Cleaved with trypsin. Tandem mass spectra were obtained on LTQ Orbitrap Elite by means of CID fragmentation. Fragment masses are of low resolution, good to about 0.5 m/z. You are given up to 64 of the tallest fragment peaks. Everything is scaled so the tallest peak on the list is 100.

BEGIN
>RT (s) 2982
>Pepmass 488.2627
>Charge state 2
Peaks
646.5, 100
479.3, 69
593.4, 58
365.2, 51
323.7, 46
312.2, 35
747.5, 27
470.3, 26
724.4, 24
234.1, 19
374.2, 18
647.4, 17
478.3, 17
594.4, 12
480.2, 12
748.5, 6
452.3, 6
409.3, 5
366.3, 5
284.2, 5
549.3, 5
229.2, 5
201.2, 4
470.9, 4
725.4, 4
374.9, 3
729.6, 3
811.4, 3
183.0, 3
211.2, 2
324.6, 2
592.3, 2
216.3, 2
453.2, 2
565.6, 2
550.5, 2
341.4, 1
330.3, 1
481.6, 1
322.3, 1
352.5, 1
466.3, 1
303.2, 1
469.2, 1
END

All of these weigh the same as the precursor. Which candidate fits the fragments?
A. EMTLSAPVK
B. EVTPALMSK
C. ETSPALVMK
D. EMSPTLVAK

Option B: EVTPALMSK. The b and y ion matches total 0 for A, 10 for B, 0 for C and 0 for D.

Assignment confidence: 0.99
Assignments: 646.5 is y6; 479.3 is prec-H2O 2+; 593.4 is b6-H2O; 365.2 is y3; 323.7 is y6 2+; 312.2 is b3-H2O; 747.5 is y7; 470.3 is a5; 724.4 is b7-H2O; 234.1 is y2; 374.2 is y7 2+; 647.4 is y6 iso1; 478.3 is y4; 594.4 is b6-H2O iso1; 748.5 is y7 iso1; 409.3 is b4-H2O; 366.3 is y3 iso1; 549.3 is y5; 229.2 is b2; 201.2 is a2; 729.6 is y7-H2O; 811.4 is b8-H2O; 211.2 is b2-H2O; 550.5 is y5 iso1